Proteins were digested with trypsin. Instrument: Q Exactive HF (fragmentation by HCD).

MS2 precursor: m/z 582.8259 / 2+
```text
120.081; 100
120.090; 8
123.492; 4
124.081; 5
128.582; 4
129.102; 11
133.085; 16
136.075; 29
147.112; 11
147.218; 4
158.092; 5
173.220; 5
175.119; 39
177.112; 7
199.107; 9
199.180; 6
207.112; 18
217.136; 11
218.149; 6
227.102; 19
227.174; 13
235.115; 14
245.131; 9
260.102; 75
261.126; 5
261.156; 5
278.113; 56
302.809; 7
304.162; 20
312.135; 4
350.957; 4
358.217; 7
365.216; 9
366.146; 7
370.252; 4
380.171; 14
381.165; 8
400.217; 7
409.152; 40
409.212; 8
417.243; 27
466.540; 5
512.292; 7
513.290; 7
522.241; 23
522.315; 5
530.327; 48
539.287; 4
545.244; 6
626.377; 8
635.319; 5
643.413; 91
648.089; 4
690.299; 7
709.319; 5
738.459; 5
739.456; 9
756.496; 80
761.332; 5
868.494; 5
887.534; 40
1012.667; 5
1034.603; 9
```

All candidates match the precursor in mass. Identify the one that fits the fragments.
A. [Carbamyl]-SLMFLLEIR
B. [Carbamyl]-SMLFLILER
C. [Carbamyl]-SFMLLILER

Answer: C, [Carbamyl]-SFMLLILER.

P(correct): 0.90
Peak assignments:
175.119 y1
304.162 y2
417.243 y3
530.327 y4
643.413 y5
756.496 y6
887.534 y7
1034.603 y8
278.113 b2
409.152 b3
522.241 b4
635.319 b5
158.092 y1-NH3
400.217 y3-NH3
260.102 b2-H2O
199.180 int(LL-CO)
217.136 int(ML-CO)
227.174 int(LL)
245.131 int(ML)
358.217 int(MLL)
120.081 imm. F